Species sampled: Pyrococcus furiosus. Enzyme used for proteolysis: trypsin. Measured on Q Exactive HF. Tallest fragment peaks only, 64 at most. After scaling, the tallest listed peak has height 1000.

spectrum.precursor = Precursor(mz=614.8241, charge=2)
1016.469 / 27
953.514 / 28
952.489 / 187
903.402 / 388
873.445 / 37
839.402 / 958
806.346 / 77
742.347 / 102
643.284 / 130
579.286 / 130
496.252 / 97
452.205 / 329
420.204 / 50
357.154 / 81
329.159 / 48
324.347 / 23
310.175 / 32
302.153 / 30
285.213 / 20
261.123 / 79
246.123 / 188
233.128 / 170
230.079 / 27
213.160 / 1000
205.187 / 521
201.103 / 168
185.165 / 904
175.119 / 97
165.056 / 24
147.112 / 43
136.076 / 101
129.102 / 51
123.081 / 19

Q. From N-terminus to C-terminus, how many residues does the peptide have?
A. It has 10 residues.

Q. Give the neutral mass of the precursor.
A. The neutral mass is 1227.634 Da, from (m/z − 1.00728) × 2.

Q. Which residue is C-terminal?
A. Arginine, written R.

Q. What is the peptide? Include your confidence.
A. IVIPYM[Oxidation]AYSR (near certain, 99%)

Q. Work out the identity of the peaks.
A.
136.076: immonium Y
175.119: y1
185.165: a2
213.160: b2
233.128: PY-CO internal
261.123: PY internal
420.204: y7-CH4SO(2+)
452.205: y7(2+)
496.252: y4
579.286: y5-CH4SO
643.284: y5
742.347: y6-CH4SO
806.346: y6
839.402: y7-CH4SO
903.402: y7
952.489: y8-CH4SO

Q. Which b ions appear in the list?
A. b2.

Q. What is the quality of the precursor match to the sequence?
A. Calculation gives m/z 614.8234, hence an error of +1.2 ppm.

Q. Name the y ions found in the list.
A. y1, y4, y5, y6 and y7.

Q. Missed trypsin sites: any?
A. Zero.